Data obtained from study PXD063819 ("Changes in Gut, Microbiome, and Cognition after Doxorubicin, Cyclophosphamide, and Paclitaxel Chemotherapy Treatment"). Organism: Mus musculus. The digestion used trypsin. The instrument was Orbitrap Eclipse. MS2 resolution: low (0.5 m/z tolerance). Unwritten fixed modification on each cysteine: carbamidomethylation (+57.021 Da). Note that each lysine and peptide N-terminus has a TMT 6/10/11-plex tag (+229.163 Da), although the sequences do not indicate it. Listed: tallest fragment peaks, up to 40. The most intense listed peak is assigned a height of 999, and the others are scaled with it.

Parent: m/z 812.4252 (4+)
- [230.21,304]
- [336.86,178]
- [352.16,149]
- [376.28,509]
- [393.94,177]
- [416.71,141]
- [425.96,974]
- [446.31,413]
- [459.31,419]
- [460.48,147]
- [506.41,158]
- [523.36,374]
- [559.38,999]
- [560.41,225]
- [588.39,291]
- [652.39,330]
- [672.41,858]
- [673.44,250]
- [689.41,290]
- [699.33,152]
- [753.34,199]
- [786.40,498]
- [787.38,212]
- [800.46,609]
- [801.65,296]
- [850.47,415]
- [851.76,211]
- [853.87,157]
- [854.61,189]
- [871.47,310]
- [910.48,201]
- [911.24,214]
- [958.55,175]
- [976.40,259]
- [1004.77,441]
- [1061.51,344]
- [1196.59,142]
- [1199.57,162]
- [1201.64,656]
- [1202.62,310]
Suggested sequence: SELIQASQDPAVTHLMGLFEPTEM[+15.9949]K
ID confidence: 99%
PTMs: oxidation on M24
Precursor error: -0.0 ppm
Share of listed intensity explained: 72%
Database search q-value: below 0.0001
Source protein: Alkaline phosphatase (Alpi, F8VPQ6)
Position in protein: 271-295
Measured neutral mass: 3245.672 Da
Identified fragments: 336.86 is b4++, 376.28 is y1, 425.96 is y5++, 446.31 is b2, 523.36 is y2, 559.38 is b3, 560.41 is b3 isotope, 652.39 is y3, 672.41 is b4, 673.44 is b4 isotope, 753.34 is y4, 800.46 is b5, 801.65 is b5 isotope, 850.47 is y5, 853.87 is b14++, 871.47 is b6, 910.48 is b15++, 958.55 is b7, 976.40 is b16++, 1004.77 is b17++, 1061.51 is b18++, 1199.57 is b20++, 1201.64 is b9, 1202.62 is b9 isotope